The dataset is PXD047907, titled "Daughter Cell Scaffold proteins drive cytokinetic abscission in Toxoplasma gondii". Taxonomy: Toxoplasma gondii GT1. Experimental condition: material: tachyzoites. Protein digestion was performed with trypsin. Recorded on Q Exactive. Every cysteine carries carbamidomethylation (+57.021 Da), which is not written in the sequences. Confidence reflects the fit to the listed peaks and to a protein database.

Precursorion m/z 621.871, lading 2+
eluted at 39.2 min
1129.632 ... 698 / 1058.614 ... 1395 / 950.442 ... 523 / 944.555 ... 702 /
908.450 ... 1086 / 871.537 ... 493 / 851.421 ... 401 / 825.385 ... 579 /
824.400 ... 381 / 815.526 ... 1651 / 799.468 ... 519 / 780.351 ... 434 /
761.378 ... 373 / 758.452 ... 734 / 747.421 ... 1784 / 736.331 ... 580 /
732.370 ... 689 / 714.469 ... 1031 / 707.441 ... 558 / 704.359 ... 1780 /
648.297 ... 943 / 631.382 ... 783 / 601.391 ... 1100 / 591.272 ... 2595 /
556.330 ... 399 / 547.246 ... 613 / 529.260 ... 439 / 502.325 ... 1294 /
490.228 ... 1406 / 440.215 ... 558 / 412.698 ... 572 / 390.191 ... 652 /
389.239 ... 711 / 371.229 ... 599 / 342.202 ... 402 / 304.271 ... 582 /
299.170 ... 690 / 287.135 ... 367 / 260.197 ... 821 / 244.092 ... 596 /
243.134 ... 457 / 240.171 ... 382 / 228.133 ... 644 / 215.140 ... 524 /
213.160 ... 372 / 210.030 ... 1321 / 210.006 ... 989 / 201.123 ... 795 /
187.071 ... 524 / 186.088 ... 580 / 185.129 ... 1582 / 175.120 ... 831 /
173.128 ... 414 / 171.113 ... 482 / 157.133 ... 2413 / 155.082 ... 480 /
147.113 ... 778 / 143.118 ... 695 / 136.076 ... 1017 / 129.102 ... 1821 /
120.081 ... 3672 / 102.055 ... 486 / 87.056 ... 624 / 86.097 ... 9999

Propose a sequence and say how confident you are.
LANETLVIELK
Assignment confidence: firm, 99%
Also possible: n/a

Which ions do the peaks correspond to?
86.10 is immonium L/I; 87.06 is immonium N; 102.06 is immonium E; 129.10 is y_1-H2O; 147.11 is y_1; 157.13 is a_2; 185.13 is b_2; 186.09 is internal AN; 213.16 is internal LV; 215.14 is internal TL; 243.13 is internal IE; 244.09 is internal NE; 260.20 is y_2; 299.17 is b_3; 342.20 is internal VIE; 371.23 is y_3-H2O; 389.24 is y_3; 502.33 is y_4; 529.26 is b_5; 556.33 is y_10-H2O²⁺; 601.39 is y_5; 714.47 is y_6; 815.53 is y_7; 944.56 is y_8; 1058.61 is y_9; 1129.63 is y_10

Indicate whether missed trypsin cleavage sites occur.
Zero missed sites.

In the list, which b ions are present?
b2, b3 and b5.